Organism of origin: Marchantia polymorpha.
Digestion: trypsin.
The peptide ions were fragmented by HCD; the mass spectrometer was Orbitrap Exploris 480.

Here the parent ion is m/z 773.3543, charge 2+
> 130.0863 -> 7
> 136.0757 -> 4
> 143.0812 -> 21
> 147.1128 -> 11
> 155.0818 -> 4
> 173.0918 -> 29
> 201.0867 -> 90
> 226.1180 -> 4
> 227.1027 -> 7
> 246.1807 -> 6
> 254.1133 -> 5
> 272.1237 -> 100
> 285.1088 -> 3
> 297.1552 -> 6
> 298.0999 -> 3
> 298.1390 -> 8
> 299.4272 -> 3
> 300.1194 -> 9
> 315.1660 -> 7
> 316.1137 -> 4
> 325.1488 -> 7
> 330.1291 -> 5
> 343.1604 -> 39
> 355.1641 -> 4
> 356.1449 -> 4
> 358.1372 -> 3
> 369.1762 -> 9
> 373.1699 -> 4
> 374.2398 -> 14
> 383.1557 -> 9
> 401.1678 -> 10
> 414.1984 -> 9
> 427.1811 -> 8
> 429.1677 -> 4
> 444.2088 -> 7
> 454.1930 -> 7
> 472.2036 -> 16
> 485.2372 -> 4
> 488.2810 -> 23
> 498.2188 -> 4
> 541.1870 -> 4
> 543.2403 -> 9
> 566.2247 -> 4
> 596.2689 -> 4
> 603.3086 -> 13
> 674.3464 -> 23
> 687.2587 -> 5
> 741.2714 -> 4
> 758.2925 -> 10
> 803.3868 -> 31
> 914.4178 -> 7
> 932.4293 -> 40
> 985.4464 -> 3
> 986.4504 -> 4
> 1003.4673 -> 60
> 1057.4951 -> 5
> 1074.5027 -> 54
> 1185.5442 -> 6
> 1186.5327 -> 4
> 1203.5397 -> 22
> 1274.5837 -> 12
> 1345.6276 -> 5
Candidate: AEAAEAAEEADNGAVK (almost certain)
Calculated monoisotopic mass: 1544.6954 Da; Intensity explained: 82%; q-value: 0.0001; Source protein: Nop domain-containing protein (AXG93_3105s1200, A0A176WKQ4); Protein's organism: Marchantia polymorpha; Neutral mass: 1544.694 Da; Order not fixed by the main ion series: A1-E2, G13-A14
Annotated peaks:
> 130.0863 -> 7 [y(1)-NH3]
> 136.0757 -> 4 [?]
> 143.0812 -> 21 [int. AA]
> 147.1128 -> 11 [y(1)]
> 155.0818 -> 4 [?]
> 173.0918 -> 29 [a(2)]
> 201.0867 -> 90 [b(2)]
> 226.1180 -> 4 [?]
> 227.1027 -> 7 [?]
> 246.1807 -> 6 [y(2)]
> 254.1133 -> 5 [b(3)-H2O]
> 272.1237 -> 100 [b(3)]
> 285.1088 -> 3 [?]
> 297.1552 -> 6 [?]
> 298.0999 -> 3 [?]
> 298.1390 -> 8 [?]
> 299.4272 -> 3 [?]
> 300.1194 -> 9 [?]
> 315.1660 -> 7 [a(4)]
> 316.1137 -> 4 [int. EAD]
> 325.1488 -> 7 [b(4)-H2O]
> 330.1291 -> 5 [int. AEE]
> 343.1604 -> 39 [b(4)]
> 355.1641 -> 4 [?]
> 356.1449 -> 4 [?]
> 358.1372 -> 3 [int. ADNG]
> 369.1762 -> 9 [?]
> 373.1699 -> 4 [?]
> 374.2398 -> 14 [y(4)]
> 383.1557 -> 9 [?]
> 401.1678 -> 10 [int. EAAE]
> 414.1984 -> 9 [?]
> 427.1811 -> 8 [?]
> 429.1677 -> 4 [?]
> 444.2088 -> 7 [a(5)]
> 454.1930 -> 7 [b(5)-H2O]
> 472.2036 -> 16 [b(5)]
> 485.2372 -> 4 [?]
> 488.2810 -> 23 [y(5)]
> 498.2188 -> 4 [?]
> 541.1870 -> 4 [?]
> 543.2403 -> 9 [b(6)]
> 566.2247 -> 4 [?]
> 596.2689 -> 4 [b(7)-H2O]
> 603.3086 -> 13 [y(6)]
> 674.3464 -> 23 [y(7)]
> 687.2587 -> 5 [?]
> 741.2714 -> 4 [?]
> 758.2925 -> 10 [?]
> 803.3868 -> 31 [y(8)]
> 914.4178 -> 7 [y(9)-H2O]
> 932.4293 -> 40 [y(9)]
> 985.4464 -> 3 [?]
> 986.4504 -> 4 [?]
> 1003.4673 -> 60 [y(10)]
> 1057.4951 -> 5 [?]
> 1074.5027 -> 54 [y(11)]
> 1185.5442 -> 6 [y(12)-H2O]
> 1186.5327 -> 4 [?]
> 1203.5397 -> 22 [y(12)]
> 1274.5837 -> 12 [y(13)]
> 1345.6276 -> 5 [y(14)]